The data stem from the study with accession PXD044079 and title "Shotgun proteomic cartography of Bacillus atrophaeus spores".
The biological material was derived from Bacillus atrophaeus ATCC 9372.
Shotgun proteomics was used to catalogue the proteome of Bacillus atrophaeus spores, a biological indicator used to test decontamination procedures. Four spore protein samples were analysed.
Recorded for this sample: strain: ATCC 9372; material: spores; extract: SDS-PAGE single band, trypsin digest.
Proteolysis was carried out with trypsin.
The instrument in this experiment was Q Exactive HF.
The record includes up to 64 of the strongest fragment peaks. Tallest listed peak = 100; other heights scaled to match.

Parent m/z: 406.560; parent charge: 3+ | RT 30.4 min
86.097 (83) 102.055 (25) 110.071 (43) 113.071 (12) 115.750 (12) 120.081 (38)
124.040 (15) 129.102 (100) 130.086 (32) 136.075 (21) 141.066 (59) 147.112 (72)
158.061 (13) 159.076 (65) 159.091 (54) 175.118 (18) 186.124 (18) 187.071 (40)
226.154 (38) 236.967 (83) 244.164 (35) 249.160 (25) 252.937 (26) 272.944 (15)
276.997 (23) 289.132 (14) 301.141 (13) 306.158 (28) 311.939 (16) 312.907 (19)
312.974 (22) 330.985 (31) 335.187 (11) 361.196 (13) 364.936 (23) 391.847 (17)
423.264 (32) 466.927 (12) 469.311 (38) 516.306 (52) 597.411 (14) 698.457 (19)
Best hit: GEWFTKPKPK
Est. probability: 99%
Calculated monoisotopic mass: 1216.6604 Da | Matched intensity: 49% | Cleavages seen: 7 of 9 | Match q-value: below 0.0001 | Protein: Ribonuclease R (rnr, A0ABM5M0Y5) | Species: Bacillus atrophaeus | Observed mass: 1216.658 Da | Order taken from the database: G1-E2, P7-K8
Fragment annotation:
86.097 (83)(?) 102.055 (25)(imm(E)) 110.071 (43)(?) 113.071 (12)(?) 115.750 (12)(?) 120.081 (38)(imm(F))
124.040 (15)(?) 129.102 (100)(y1-H2O) 130.086 (32)(y1-NH3) 136.075 (21)(?) 141.066 (59)(?) 147.112 (72)(y1)
158.061 (13)(?) 159.076 (65)(a2) 159.091 (54)(imm(W)) 175.118 (18)(?) 186.124 (18)(?) 187.071 (40)(b2)
226.154 (38)(y2-H2O) 236.967 (83)(?) 244.164 (35)(y2) 249.160 (25)(?) 252.937 (26)(?) 272.944 (15)(?)
276.997 (23)(?) 289.132 (14)(?) 301.141 (13)(?) 306.158 (28)(?) 311.939 (16)(?) 312.907 (19)(?)
312.974 (22)(?) 330.985 (31)(?) 335.187 (11)(?) 361.196 (13)(?) 364.936 (23)(?) 391.847 (17)(?)
423.264 (32)(y7 2+) 466.927 (12)(?) 469.311 (38)(y4) 516.306 (52)(y8 2+) 597.411 (14)(y5) 698.457 (19)(y6)